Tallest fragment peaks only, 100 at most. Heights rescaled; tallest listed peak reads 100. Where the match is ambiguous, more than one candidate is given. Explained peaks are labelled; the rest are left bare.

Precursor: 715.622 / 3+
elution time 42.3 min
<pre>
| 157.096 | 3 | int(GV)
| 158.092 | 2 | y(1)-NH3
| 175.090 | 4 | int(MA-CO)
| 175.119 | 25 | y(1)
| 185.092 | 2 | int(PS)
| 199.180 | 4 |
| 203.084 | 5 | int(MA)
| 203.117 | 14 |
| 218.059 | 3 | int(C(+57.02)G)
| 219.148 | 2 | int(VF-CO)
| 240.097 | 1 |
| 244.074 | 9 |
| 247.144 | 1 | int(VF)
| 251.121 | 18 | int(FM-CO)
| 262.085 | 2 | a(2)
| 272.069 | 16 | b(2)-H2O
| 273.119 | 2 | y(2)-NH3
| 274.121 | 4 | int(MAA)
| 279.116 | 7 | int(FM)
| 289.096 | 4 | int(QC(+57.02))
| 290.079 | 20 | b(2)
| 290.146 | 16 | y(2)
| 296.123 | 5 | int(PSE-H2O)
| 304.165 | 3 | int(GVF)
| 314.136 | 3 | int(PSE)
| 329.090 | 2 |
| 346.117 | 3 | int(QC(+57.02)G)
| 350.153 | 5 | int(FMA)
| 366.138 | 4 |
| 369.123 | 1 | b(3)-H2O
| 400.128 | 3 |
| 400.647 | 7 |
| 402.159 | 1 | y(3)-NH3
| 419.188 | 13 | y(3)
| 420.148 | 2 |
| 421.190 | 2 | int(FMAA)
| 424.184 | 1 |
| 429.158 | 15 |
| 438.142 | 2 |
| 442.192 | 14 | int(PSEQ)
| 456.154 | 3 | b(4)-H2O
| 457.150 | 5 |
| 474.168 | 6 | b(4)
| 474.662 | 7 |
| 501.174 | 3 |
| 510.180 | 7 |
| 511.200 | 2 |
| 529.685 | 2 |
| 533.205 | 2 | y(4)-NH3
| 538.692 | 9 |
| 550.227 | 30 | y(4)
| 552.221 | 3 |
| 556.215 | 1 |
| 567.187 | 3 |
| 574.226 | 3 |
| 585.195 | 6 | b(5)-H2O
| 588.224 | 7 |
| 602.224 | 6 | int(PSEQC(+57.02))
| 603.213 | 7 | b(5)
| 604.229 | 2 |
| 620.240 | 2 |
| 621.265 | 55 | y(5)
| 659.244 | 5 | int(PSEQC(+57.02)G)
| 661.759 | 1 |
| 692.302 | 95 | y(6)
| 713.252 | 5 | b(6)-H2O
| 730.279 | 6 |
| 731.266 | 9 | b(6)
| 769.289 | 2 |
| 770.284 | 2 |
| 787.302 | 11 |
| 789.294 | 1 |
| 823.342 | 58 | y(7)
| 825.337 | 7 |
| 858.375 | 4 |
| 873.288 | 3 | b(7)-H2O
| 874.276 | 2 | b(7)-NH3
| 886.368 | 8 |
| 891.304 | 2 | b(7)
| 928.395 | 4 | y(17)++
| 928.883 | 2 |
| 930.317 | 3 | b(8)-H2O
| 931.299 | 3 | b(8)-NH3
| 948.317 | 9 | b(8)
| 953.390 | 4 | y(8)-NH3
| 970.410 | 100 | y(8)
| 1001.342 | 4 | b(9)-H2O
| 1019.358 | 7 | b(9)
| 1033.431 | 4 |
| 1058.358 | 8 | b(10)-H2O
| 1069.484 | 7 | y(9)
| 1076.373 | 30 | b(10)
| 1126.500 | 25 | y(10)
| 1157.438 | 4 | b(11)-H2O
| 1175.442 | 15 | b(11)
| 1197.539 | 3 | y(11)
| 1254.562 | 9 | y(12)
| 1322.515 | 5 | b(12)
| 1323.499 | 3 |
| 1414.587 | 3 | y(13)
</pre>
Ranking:
#1 EC(+57.02)PSEQC(+57.02)GAGVFMAAMEDR - 0.99
Modifications: carbamidomethylation on C2 and carbamidomethylation on C7 | Intensity explained: 81% | Cleavages seen: 16 of 18 | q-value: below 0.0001 | Source protein: Ubiquitin-ribosomal protein eS31 fusion protein (NEZAVI_LOCUS2952, A0A9P0E8I5) | Protein's organism: Nezara viridula | Order not shown by the fragments: E1-C2, P3-S4

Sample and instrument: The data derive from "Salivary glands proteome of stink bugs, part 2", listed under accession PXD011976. Source species: Nezara viridula. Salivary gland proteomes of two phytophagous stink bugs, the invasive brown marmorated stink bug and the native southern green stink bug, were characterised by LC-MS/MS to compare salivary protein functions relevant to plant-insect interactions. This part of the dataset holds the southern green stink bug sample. Sample conditions: material: salivary glands; sex and stage: mature female; extract: soluble protein extract, trypsin digest. The enzyme used for digestion was trypsin. The mass spectrometer used for acquisition was Q Exactive Plus.